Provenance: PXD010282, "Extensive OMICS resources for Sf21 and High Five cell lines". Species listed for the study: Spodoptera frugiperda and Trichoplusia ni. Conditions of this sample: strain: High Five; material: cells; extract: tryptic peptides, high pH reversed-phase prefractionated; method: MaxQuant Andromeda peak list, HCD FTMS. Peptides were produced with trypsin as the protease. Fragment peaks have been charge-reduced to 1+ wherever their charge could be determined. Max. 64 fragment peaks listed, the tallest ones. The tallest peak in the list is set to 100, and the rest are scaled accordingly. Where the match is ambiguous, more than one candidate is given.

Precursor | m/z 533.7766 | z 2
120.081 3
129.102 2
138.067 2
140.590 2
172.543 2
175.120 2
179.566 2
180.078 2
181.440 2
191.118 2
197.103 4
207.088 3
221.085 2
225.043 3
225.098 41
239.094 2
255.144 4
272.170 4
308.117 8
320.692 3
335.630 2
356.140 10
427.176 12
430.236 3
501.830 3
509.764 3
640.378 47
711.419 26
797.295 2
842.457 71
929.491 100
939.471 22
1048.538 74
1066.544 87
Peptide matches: {"HSMAPLSAPR": "very high"}
Formula: C45H75N15O13S
Calculated mass: 1065.5389 Da
Backbone bonds with an ion: 7 of 9
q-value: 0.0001
Protein match: Vacuolar protein sorting-associated protein 13 (LOC113507727, A0A7E5X254)
Position in protein: 1669-1678
Fragment matches: 175.120 y1 | 197.103 a2 | 207.088 b2-H2O | 225.098 b2 | 255.144 y2-NH3 | 272.170 y2 | 320.692 y6++ | 356.140 b3 | 427.176 b4 | 430.236 y4 | 640.378 y6 | 711.419 y7 | 842.457 y8 | 929.491 y9 | 1066.544 parent